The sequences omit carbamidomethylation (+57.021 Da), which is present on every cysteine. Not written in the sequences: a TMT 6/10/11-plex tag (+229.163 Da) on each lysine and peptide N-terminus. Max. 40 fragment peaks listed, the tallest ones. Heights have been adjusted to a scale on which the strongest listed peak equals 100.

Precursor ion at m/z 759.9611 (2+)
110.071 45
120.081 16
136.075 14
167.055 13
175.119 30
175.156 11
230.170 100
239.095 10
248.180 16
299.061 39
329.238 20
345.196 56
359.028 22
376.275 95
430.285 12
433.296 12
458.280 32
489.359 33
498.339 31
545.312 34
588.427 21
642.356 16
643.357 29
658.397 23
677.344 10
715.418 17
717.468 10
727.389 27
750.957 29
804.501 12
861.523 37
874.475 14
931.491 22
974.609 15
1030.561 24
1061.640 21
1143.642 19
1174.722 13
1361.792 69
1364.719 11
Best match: DLSLGSEVIK (high)
Measured neutral mass: 1517.908 Da | Residues the ladder does not order: none
Labelled peaks: 230.170 -> cleaved tag, 345.196 -> b_1, 376.275 -> y_1, 430.285 -> a_2, 458.280 -> b_2, 489.359 -> y_2, 545.312 -> b_3, 588.427 -> y_3, 658.397 -> b_4, 715.418 -> b_5, 717.468 -> y_4, 750.957 -> parent-H2O(2+), 804.501 -> y_5, 861.523 -> y_6, 931.491 -> b_7, 974.609 -> y_7, 1030.561 -> b_8, 1061.640 -> y_8, 1143.642 -> b_9, 1174.722 -> y_9

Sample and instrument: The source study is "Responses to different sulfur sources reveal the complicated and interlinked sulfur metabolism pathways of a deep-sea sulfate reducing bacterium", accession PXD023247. Sampled organism(s): Oceanidesulfovibrio marinus. Sample conditions: run type: fraction series; strain: CS1; material: cells. The protease used was trypsin. The measurements used Q Exactive Plus as the mass spectrometer and HCD for fragmentation.